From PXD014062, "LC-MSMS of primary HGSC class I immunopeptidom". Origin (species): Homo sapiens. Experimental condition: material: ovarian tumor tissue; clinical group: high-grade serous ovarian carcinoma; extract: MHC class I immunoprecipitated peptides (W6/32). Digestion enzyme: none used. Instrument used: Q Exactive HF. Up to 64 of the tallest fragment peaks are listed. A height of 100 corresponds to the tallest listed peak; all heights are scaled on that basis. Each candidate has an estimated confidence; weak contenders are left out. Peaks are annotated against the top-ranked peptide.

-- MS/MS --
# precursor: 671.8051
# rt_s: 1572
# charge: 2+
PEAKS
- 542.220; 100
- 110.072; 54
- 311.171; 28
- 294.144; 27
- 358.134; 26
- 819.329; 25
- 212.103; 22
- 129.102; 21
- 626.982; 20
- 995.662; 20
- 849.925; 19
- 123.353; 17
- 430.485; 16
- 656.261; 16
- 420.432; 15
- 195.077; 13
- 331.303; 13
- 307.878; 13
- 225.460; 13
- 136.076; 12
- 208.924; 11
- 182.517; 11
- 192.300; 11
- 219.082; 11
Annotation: 358.13 (y3), 542.22 (y5), 656.26 (y6), 819.33 (y7), 212.10 (b2), 311.17 (b3), 195.08 (b2-NH3), 294.14 (b3-NH3), 110.07 (imm(H)), 136.08 (imm(Y))
Top candidate: NPVNVYNPSHSD
Assignment confidence: high, 99%
Also possible: none in contention
Formula: C57H83N17O21; Calculated mass: 1341.5949 Da; Bond coverage: 6 of 11; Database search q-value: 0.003; Order not shown by the fragments: N1-P2, N4-V5, P8-S9, H10-D12